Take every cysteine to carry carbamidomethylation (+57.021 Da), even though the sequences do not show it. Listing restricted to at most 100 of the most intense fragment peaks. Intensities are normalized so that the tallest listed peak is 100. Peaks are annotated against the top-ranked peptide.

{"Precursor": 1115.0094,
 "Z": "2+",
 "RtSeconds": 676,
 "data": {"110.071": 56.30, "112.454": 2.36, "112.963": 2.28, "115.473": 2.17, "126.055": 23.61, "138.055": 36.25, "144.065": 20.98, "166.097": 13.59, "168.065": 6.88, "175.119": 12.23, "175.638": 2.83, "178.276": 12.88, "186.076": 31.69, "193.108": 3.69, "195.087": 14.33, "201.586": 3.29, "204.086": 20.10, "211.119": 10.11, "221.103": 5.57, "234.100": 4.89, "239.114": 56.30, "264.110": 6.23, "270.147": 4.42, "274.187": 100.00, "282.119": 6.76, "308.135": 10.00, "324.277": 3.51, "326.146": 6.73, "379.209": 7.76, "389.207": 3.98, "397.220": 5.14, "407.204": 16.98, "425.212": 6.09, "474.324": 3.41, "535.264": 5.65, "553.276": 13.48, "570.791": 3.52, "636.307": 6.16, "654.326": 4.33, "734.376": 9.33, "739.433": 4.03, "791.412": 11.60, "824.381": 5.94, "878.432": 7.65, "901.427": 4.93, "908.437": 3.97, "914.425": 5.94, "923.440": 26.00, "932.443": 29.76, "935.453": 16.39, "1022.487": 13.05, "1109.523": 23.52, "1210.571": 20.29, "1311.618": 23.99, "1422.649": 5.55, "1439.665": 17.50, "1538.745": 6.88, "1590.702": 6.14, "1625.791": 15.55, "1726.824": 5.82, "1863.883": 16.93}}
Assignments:
| m/z | ion |
|---|---|
| 110.071 | Imm-H |
| 138.055 | HexNAc fragment oxonium |
| 144.065 | HexNAc fragment oxonium |
| 168.065 | HexNAc-2H2O oxonium |
| 175.119 | y1+ |
| 186.076 | HexNAc-H2O oxonium |
| 204.086 | HexNAc oxonium |
| 211.119 | a2+ |
| 221.103 | b2-H2O+ |
| 239.114 | b2+ |
| 274.187 | y2+ |
| 308.135 | b3-H2O+ |
| 326.146 | b3+ |
| 389.207 | y3+ |
| 397.220 | a4+ |
| 407.204 | b4-H2O+ |
| 425.212 | b4+ |
| 535.264 | b5-H2O+ |
| 553.276 | b5+ |
| 636.307 | b6-H2O+ |
| 654.326 | b6+ |
| 734.376 | y6+ |
| 791.412 | y7+ |
| 824.381 | b8-H2O+ |
| 878.432 | y8+ |
| 932.443 | Y0++ |
| 935.453 | y9+ |
| 1022.487 | y10+ |
| 1109.523 | y11+ |
| 1210.571 | y12+ |
| 1311.618 | y13+ |
| 1422.649 | y14-NH3+ |
| 1439.665 | y14+ |
| 1538.745 | y15+ |
| 1590.702 | b16+ |
| 1625.791 | y16+ |
| 1726.824 | y17+ |
| 1863.883 | Y0+ |
Peptide: HTSVQTTSSGSGPFTDVR with O-linked sugar of composition HexNAc1Hex1 (+365.132 Da) (unlocalised) (0.90)

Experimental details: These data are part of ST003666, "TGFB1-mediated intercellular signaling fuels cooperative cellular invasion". Source species: Homo sapiens. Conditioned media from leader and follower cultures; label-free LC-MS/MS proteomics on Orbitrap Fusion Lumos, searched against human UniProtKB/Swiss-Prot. The sample: material: conditioned medium; strain: leader subpopulation. Protease for the digest: trypsin. Fragmentation was carried out by HCD, with Thermo Orbitrap Fusion Lumos Tribrid as the instrument.